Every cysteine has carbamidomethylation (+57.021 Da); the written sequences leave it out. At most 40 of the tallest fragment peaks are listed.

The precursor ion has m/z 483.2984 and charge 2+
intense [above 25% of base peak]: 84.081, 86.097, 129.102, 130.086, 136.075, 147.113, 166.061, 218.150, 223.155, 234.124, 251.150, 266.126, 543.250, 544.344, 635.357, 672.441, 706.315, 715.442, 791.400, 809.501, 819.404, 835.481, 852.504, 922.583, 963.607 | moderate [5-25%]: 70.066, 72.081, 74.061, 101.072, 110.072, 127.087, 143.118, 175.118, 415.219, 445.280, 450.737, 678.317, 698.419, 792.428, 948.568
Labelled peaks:
y1: 147.113
y2: 218.150
y4: 445.280
y5: 544.344
y6: 715.442
y7: 852.504
b2: 251.150
y1-18: 129.102
y1-17: 130.086
y6-17: 698.419
y7-17: 835.481
a2: 223.155
immonium V: 72.081
immonium K-17: 84.081
immonium L/I: 86.097
immonium Q: 101.072
immonium H: 110.072
Best candidate: LHK[Carbamyl]VVQAK
Match confidence: 0.90
PTMs: carbamylation on K3; Formula: C43H76N14O11; Monoisotopic mass: 964.5818 Da; Intensity explained: 51%; Bond coverage: 6 of 7; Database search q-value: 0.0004

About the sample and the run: Material from Pseudomonas aeruginosa BWHPSA046 was analysed. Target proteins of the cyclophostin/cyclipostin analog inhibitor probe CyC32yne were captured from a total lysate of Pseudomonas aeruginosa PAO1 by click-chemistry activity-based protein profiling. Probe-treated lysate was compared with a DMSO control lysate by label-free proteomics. Conditions of this sample: strain: PAO1; material: total cell lysate; extract: streptavidin enrichment of desthiobiotin-clicked proteins. The protein sample was treated with trypsin for digestion. The mass spectrometer used for acquisition was Q Exactive Plus. The software merged each recognised isotope cluster into one peak at charge 1.